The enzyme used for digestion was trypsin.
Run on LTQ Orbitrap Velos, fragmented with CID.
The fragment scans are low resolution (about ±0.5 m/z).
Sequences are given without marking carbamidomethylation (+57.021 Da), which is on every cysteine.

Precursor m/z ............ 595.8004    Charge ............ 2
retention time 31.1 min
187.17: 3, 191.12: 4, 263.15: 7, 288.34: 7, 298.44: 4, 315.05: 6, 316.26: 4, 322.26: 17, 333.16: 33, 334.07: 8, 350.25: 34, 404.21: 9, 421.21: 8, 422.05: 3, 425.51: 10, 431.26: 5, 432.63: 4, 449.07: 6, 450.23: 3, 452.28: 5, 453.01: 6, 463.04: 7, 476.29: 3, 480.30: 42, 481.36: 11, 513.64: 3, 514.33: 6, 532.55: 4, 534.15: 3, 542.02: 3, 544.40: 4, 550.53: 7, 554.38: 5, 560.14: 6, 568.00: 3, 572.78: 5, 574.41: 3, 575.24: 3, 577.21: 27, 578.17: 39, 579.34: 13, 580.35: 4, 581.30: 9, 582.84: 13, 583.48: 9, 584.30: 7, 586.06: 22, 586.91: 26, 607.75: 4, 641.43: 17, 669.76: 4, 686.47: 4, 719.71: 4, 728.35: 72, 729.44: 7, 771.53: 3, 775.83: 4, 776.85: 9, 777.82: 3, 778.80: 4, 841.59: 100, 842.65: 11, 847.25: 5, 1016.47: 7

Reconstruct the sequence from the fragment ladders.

The precursor at m/z 595.8004 with charge 2+ has a neutral mass of 1189.586 Da.

y ladder as read from the C-terminus, with water plus a proton (19.018) as the base:
y2 288.34: +269.32 = a gap, perhaps L/I + R
y3 425.51: +137.17 = H
y4 554.38: +128.87 = E
y5 641.43: +87.05 = S
y6 728.35: +86.92 = S
y7 841.59: +113.24 = L/I
The last y ion falls 349.00 short of MH+, which corresponds to a gap, perhaps W + Y

b ions in order from the N-terminus, measured from a proton (1.007):
b2 350.25: +349.24 = a gap, perhaps W + Y
b4 550.53: +200.28 = a gap, perhaps A + E, or L/I + S, or T + V
b 1016.47: +465.94 = an unassigned stretch
What remains between the final b ion and the whole peptide (MH+, less water)? 156.11 = R

b 1016.47 plus y 288.34 differs from the neutral mass plus two protons by 113.21 = L/I

What the steps support is [349.24 Da]LSSEHLR; they leave the rest open. Each L may be isoleucine.

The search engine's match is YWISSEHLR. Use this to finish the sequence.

Gap 349.24 -> YW (349.143)
The whole peptide comes to 1189.588 Da, against 1189.586 measured.

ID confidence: 0.99
Identified fragments: 288.34 [y2], 425.51 [y3], 554.38 [y4], 641.43 [y5], 728.35 [y6], 841.59 [y7], 350.25 [b2], 550.53 [b4], 1016.47 [b8], 322.26 [a2], 586.91 [prec-18(2+)], 729.44 [y6 isotope], 842.65 [y7 isotope]